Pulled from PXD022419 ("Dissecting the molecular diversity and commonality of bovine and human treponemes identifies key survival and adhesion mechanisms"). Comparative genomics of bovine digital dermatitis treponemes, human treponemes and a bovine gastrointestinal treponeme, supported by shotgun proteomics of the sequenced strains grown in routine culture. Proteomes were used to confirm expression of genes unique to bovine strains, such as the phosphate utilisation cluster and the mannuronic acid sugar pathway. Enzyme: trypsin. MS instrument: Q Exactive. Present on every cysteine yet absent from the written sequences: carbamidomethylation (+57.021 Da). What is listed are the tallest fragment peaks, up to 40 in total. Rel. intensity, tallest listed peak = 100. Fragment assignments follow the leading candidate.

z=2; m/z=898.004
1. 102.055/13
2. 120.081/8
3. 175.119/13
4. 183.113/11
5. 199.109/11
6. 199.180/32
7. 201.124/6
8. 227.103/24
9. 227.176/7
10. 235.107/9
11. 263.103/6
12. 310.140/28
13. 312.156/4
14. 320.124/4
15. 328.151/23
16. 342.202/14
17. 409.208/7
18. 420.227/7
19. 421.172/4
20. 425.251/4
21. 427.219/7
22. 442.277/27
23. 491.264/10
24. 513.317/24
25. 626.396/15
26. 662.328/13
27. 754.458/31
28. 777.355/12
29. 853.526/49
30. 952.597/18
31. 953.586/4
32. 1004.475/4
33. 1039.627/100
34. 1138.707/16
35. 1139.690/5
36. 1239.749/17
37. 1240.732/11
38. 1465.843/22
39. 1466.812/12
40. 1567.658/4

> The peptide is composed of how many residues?
A total of 17 residues.

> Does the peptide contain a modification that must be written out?
No modification to report.

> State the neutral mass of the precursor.
Using (m/z − 1.00728) × 2, the mass is 1793.993 Da.

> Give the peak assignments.
imm(E) at 102.055, y1 at 175.119, b2-H2O at 183.113, internal EP-CO at 199.109, b2 at 201.124, internal EP at 227.103, internal PET-H2O at 310.140, b3-H2O at 312.156, internal PET at 328.151, b4-H2O at 409.208, y4-NH3 at 425.251, b4 at 427.219, y4 at 442.277, y5 at 513.317, y6 at 626.396, y7 at 754.458, y8 at 853.526, y9 at 952.597, y10 at 1039.627, y11 at 1138.707, y12 at 1239.749, y14 at 1465.843

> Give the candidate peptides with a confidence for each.
LSEPETVSVVQIAPAVR 99%
Probably co-isolated: IIDFGDENIDGNACLK/2 at m/z 897.43, with b2 at 227.176, b3 at 342.202, y3 at 420.227, y4 at 491.264, y6 at 662.328, y7 at 777.355